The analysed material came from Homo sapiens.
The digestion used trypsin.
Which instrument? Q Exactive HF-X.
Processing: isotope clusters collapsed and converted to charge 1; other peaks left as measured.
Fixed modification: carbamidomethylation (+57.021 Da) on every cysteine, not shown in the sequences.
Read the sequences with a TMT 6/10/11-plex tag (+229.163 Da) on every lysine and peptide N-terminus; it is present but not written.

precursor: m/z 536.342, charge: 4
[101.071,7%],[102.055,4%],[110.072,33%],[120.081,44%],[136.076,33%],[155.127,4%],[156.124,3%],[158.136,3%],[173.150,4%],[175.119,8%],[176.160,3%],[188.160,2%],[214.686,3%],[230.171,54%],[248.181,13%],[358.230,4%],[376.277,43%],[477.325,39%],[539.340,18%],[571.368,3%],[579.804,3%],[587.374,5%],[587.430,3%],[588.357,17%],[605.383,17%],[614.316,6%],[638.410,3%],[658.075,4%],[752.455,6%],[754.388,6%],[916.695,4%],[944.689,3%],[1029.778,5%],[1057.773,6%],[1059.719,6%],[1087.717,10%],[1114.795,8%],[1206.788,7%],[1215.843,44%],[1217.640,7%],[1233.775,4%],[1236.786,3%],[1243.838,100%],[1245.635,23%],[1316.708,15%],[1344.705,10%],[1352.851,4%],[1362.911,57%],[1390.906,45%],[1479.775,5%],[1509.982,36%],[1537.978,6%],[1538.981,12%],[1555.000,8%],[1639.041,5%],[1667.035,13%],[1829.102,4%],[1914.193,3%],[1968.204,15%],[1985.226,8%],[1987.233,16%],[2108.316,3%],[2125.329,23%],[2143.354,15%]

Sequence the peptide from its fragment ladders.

With a charge of 4+, the precursor at m/z 536.342 amounts to 2141.339 Da as a neutral molecule.

Beginning at water plus a proton (19.018), read the y ions from the C-terminus:
y1 376.277: +357.259 = K(+229.16)
y2 477.325: +101.048 = T
y3 605.383: +128.058 = Q
y4 752.455: +147.072 = F
Last y ion to MH+: 1389.89 = an unresolved gap

b series, reading in from the N-terminus, initial value a proton (1.007):
b1 587.430: +586.423 = K(+229.16) with the terminal +229.16
b2 944.689: +357.259 = K(+229.16)
b3 1057.773: +113.084 = L/I
b4 1114.795: +57.022 = G
b5 1243.838: +129.043 = E
b6 1390.906: +147.068 = F
b7 1537.978: +147.072 = F
Spacing between the final b ion and MH+ minus water: 586.36 = an unresolved gap

The peptide comes out as KKLGEFFQTK, calculated mass 2141.338 Da. The mass differences alone cannot distinguish L from I.

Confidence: very strong, 99%
Peak labels:
  101.07 immonium Q
  102.06 immonium E
  120.08 immonium F
  230.17 cleaved tag
  376.28 y1
  477.33 y2
  587.37 y3-H2O
  587.43 b1
  588.36 y3-NH3
  605.38 y3
  752.46 y4
  916.70 a2
  944.69 b2
  1029.78 a3
  1057.77 b3
  1114.80 b4
  1215.84 a5
  1243.84 b5
  1362.91 a6
  1390.91 b6
  1509.98 a7
  1537.98 b7